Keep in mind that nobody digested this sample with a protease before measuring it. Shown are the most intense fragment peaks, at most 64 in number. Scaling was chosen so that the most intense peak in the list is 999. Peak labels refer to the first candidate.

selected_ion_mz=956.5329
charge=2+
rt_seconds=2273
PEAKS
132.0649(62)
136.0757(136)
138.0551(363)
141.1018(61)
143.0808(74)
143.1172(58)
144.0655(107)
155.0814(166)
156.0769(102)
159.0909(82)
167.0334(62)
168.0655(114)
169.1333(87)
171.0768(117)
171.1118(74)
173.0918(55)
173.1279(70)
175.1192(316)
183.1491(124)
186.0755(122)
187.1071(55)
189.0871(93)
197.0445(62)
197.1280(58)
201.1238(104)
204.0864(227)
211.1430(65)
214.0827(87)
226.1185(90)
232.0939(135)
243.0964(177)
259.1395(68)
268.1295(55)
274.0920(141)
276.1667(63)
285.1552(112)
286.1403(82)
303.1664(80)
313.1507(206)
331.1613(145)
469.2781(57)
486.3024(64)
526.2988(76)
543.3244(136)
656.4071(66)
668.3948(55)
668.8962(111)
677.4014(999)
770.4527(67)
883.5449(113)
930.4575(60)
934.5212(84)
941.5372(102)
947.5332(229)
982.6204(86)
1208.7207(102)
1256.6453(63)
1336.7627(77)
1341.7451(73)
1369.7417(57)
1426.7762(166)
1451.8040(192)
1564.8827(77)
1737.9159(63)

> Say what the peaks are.
y(1) = 175.1192, y(2) = 276.1667, y(4) = 486.3024, y(5) = 543.3244, y(6) = 656.4071, y(7) = 770.4527, y(8) = 883.5449, y(12)^2 = 677.4014, b(3) = 232.0939, b(4) = 331.1613, b(9) = 930.4575, b(12) = 1256.6453, b(13) = 1369.7417, b(14) = 1426.7762, y(2)-17 = 259.1395, y(4)-17 = 469.2781, y(5)-17 = 526.2988, y(11)-17 = 1208.7207, y(12)-17 = 1336.7627, y(12)-18^2 = 668.3948, y(12)-17^2 = 668.8962, y(13)-17 = 1451.8040, y(14)-17 = 1564.8827, b(3)-18 = 214.0827, b(4)-18 = 313.1507, a(4) = 303.1664, a(13) = 1341.7451, precursor-18^2 = 947.5332, internal-LG-28 = 143.1172, internal-GP = 155.0814, internal-LG = 171.1118, internal-PI-28 = 183.1491, internal-SV = 187.1071, internal-PI = 211.1430, internal-NLG = 285.1552

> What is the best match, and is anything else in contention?
SGSVIDQSRVLNLGPITR
How sure: almost certain